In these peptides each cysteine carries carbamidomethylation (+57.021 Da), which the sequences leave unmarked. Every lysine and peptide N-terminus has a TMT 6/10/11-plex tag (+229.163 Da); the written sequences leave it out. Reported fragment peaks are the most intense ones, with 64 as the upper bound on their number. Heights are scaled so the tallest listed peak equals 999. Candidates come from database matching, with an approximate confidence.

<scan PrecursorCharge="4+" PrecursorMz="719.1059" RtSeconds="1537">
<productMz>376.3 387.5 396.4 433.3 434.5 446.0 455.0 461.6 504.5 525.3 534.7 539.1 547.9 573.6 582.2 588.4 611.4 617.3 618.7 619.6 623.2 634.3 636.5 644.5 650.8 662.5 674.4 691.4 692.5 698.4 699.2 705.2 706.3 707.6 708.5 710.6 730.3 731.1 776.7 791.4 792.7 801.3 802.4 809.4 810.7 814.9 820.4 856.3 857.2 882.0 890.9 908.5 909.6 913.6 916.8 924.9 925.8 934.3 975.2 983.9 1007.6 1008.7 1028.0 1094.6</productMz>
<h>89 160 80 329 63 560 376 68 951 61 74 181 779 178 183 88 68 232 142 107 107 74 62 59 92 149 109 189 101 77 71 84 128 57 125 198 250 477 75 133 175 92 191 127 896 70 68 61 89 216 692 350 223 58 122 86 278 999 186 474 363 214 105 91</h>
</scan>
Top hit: EFTTTVVSCCPAELQTEGSNGK
Reliability: 0.99
Modified residues: only the fixed ones | Formula: C115[13C]8H199N29[15N]2O43S2 | Mass error: -1.5 ppm | Bond coverage: 14 of 21 | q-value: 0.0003 | Order not fixed by the main ion series: E1-T4, P11-E13, Q15-T16, S19-N20
Peak assignments: 376.3 = y1; 433.3 = y2; 455.0 = b6^2; 525.3 = y8^2; 617.3 = y4-NH3; 634.3 = y4; 674.4 = y5-NH3; 691.4 = y5; 692.5 = y5 isotope; 708.5 = b4; 730.3 = y12^2; 791.4 = b5-H2O; 802.4 = y6-H2O; 809.4 = b5; 810.7 = y13^2; 820.4 = y6; 856.3 = b13^2; 890.9 = y14^2; 908.5 = b6; 909.6 = b6 isotope; 934.3 = y15^2; 983.9 = y16^2; 1007.6 = b7; 1008.7 = b7 isotope; 1094.6 = b8

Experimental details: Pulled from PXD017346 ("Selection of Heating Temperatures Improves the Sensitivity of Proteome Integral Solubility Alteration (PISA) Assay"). The sample analysed here came from Homo sapiens. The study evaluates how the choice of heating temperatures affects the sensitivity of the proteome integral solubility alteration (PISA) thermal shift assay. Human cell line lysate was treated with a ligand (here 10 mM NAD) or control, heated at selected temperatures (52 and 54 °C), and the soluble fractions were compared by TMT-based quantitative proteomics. Peptides were generated by digestion with trypsin. Fragmentation: CID; instrument: Orbitrap Fusion. The fragment scans are low resolution (about ±0.5 m/z).